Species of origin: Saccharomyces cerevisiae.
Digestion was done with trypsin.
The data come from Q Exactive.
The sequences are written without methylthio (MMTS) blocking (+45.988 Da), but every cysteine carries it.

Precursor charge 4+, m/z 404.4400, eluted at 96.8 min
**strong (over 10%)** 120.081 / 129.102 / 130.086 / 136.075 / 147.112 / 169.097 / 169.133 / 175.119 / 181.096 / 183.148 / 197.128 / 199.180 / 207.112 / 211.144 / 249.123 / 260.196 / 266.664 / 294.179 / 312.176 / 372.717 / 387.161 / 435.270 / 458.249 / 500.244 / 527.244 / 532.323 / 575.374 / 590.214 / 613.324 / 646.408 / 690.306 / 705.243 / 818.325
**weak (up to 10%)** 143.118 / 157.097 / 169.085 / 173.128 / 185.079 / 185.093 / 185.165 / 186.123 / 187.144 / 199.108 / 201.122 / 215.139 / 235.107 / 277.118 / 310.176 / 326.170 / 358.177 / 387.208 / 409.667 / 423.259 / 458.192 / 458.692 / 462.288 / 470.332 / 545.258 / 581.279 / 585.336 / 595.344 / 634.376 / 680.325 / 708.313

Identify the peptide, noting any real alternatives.
RDDILSPIDCEHR, probability 99%

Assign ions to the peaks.
y1 175.12; b3-18^2 185.08; y2 312.18; PID internal 326.17; b3 387.16; y6^2 409.67; y7^2 458.19; y7^2 M+1 458.69; b4 500.24; a5 585.34; y4 590.21; b5 613.32; y5 705.24; y6 818.33

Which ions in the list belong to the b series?
b3, b4 and b5.

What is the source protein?
tRNA threonylcarbamoyladenosine dehydratase 1 (TCD1, P38756), residues 254 to 266.